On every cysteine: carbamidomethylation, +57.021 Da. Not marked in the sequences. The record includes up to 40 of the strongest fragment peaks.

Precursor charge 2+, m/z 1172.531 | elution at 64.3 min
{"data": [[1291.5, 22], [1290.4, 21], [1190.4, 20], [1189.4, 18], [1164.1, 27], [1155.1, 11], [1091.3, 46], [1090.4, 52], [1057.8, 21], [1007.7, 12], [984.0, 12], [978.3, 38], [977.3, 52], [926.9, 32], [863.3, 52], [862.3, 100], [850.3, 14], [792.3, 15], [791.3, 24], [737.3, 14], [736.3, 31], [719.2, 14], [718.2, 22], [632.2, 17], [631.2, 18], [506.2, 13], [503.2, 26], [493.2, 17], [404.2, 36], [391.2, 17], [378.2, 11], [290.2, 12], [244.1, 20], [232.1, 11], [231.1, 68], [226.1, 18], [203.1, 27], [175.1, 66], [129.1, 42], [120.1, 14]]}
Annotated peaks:
862.3 → y7
231.1 → b2
175.1 → y1
1090.4 → y9
977.3 → y8
863.3 → y7 iso1
1091.3 → y9 iso1
978.3 → y8 iso1
404.2 → y3
926.9 → y16^2
736.3 → b6
203.1 → a2
503.2 → y4
791.3 → y6
718.2 → b6-H2O
1290.4 → y11
631.2 → y5
1189.4 → y10
493.2 → b4
792.3 → y6 iso1
737.3 → b6 iso1
120.1 → immonium F
850.3 → b7
290.2 → y2
984.0 → y17^2
378.2 → b3
First choice: TEFDKDNGFTVLDACQVNDR (prob. 0.99)
Modifications: only the fixed ones
Molecular formula: C98H150N28O37S
Explained intensity: 76%
Cleavages seen: 16 of 19
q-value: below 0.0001

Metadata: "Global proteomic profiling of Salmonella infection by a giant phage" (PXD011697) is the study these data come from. The origin of the sample is Salmonella phage SPN3US. Sample conditions: material: cells; medium: M9CA medium with glucose. Cleaved with trypsin. The mass spectrometer was Orbitrap Fusion Lumos. Fragment m/z values are accurate only to about 0.5.